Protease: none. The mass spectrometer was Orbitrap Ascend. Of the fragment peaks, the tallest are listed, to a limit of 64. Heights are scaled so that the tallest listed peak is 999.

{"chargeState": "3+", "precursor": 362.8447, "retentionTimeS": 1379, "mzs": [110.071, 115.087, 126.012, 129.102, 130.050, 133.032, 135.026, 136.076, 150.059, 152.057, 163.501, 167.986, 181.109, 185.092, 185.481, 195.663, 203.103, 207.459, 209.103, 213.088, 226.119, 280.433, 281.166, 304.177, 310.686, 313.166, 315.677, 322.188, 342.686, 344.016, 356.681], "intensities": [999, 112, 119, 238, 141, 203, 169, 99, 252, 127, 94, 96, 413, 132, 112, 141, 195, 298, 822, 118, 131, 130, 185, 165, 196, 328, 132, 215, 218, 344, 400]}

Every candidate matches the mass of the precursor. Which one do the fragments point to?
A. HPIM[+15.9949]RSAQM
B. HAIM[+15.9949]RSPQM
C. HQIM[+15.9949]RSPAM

Choice B (HAIM[+15.9949]RSPQM).

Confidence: 98%
Peak annotations:
H immonium: 110.071
y1: 150.059
a2: 181.109
int. SP: 185.092
b2: 209.103
int. PQ: 226.119
b3-H2O: 304.177
b5++: 313.166
b3: 322.188
b6++: 356.681